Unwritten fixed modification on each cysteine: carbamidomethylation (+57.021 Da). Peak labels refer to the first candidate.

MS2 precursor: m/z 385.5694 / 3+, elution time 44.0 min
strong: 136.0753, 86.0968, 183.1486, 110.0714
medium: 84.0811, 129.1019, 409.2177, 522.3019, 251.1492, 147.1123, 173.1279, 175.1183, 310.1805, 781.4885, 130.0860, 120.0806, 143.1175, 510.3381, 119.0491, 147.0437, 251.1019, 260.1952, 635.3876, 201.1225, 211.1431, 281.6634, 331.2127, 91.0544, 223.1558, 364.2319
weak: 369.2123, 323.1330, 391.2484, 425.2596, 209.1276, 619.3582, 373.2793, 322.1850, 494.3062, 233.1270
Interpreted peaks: 84.08 [K-NH3 immonium]; 86.10 [L/I immonium]; 110.07 [H immonium]; 129.10 [y1-H2O]; 130.09 [y1-NH3]; 136.08 [Y immonium]; 147.11 [y1]; 173.13 [int(LS-CO)]; 183.15 [int(PL-CO)]; 201.12 [int(LS)]; 211.14 [int(PL)]; 223.16 [int(IH-CO)]; 233.13 [a2]; 251.15 [int(IH)]; 260.20 [y2]; 322.19 [int(AIH)]; 331.21 [y9^3]; 364.23 [int(IHI)]; 369.21 [int(PLSA)]; 373.28 [y3]; 391.25 [y7^2]; 409.22 [int(SAIH)]; 510.34 [y4]; 619.36 [int(PLSAIH)]; 781.49 [y7]
Peptide candidates:
1) YPLSAIHILK, probability 99%
Modified residues: none
Molecular formula: C56H91N13O13
Precursor mass error: +0.4 ppm
Bonds covered: 6 of 9
Neutral mass: 1153.686 Da
Order taken from the database: P2-L3, S4-I6

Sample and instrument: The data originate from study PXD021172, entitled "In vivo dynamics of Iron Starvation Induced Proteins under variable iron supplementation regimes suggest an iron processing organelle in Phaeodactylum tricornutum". This sample is of Phaeodactylum tricornutum origin. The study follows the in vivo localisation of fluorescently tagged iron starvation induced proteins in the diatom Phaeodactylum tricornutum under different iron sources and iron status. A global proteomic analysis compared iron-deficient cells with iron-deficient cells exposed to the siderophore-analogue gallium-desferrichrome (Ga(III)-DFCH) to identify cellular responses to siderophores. Sample details: material: cells. Protease used: trypsin. Acquired on Q Exactive Plus.